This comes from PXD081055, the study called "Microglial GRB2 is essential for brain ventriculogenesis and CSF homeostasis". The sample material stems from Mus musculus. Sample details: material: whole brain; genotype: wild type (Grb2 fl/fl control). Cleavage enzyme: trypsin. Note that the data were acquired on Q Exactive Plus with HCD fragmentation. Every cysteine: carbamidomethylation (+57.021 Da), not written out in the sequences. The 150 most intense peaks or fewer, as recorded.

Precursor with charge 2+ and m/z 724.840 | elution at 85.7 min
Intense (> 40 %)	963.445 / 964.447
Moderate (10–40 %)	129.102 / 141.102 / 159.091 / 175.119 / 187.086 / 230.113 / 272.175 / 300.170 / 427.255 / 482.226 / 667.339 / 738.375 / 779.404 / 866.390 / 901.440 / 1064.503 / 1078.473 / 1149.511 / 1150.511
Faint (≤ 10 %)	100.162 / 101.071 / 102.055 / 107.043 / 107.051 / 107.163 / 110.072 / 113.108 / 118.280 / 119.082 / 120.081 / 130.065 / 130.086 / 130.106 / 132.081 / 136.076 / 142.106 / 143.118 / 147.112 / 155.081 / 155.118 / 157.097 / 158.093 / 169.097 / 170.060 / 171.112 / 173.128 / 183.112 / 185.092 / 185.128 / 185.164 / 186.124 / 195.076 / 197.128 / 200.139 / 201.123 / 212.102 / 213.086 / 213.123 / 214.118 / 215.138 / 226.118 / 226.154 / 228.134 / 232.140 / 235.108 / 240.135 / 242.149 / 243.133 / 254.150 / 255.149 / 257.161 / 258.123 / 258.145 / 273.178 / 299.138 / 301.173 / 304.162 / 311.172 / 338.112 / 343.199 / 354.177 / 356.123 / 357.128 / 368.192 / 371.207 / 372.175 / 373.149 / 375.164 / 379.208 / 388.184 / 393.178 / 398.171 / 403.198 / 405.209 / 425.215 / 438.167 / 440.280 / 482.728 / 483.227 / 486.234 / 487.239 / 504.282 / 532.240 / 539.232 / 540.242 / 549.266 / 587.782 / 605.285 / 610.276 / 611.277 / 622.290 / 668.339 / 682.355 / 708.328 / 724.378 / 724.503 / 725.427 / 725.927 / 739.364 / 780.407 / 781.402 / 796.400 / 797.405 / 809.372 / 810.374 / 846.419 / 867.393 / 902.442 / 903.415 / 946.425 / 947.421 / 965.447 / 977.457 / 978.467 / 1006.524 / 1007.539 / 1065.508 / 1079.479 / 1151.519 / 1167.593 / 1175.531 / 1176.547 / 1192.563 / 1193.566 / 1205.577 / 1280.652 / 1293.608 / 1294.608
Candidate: LWADPGAQACFGR
Reliability: 99%
Mods: only the fixed ones
Monoisotopic mass: 1447.6667 Da
Explained intensity: 46%
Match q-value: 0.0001
Protein match: Guanine nucleotide-binding protein G(z) subunit alpha (Gnaz, O70443)
Location: 131-143
Species: Mus musculus
Residues the ladder does not order: L1-W2, A7-Q8, A9-C10
Peaks accounted for: 963.445 -> y9, 964.447 -> y9+i, 300.170 -> b2, 272.175 -> a2, 482.226 -> y9^2, 1149.511 -> y11, 175.119 -> y1, 1078.473 -> y10, 1150.511 -> y11+i, 866.390 -> y8, 159.091 -> immonium W, 610.276 -> y5, 373.149 -> internal WAD, 965.447 -> y9+2i, 482.728 -> y9^2+i, 1079.479 -> y10+i, 486.234 -> b4, 120.081 -> immonium F, 809.372 -> y7, 946.425 -> y9-17, 371.207 -> b3, 101.071 -> immonium Q, 301.173 -> b2+i, 867.393 -> y8+i, 273.178 -> a2+i, 379.208 -> y3, 611.277 -> y5+i, 1151.519 -> y11+2i, 155.081 -> internal PG, 226.118 -> internal PGA, 354.177 -> internal PGAQ, 213.086 -> internal DP, 232.140 -> y2, 947.421 -> y9-17+i, 185.092 -> internal DP-28, 810.374 -> y7+i, 487.239 -> b4+i, 483.227 -> y9^2+2i, 425.215 -> internal PGAQA, 158.093 -> y1-17, 258.123 -> internal WA